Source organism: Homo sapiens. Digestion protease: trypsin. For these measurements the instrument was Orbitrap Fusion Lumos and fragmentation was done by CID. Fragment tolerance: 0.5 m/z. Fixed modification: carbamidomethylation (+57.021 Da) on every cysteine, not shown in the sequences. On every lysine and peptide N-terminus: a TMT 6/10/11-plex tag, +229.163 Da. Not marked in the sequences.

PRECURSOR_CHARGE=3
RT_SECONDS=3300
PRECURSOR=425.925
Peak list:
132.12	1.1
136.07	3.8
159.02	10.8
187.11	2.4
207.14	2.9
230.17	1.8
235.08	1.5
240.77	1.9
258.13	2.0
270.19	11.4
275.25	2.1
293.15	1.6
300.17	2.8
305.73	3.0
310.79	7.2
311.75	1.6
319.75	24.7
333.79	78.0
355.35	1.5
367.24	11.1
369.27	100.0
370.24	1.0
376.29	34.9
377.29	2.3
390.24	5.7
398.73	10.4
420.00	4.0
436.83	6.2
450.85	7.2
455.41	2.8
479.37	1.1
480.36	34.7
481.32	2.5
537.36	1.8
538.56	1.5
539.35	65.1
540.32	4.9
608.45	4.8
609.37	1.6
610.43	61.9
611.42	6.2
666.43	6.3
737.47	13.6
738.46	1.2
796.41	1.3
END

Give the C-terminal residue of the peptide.
Lysine, symbol K.

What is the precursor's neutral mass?
The neutral mass is 1274.753 Da, from (m/z − 1.00728) × 3.

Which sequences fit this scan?
* HLGEPHK | 0.99

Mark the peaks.
305.73 (y3(2+)) | 333.79 (b4(2+)) | 367.24 (b1) | 376.29 (y1) | 377.29 (y1 iso1) | 398.73 (y5(2+)) | 420.00 (p-H2O(3+)) | 450.85 (b6(2+)) | 455.41 (y6(2+)) | 480.36 (b2) | 481.32 (b2 iso1) | 610.43 (y3) | 611.42 (y3 iso1) | 666.43 (b4)

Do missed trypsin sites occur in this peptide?
Zero missed sites.

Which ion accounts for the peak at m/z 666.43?
The signal at m/z 666.43 is annotated b4: the first 4 residues (HLGE), charge 1+.

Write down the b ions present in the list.
b1, b2, b4 and b6.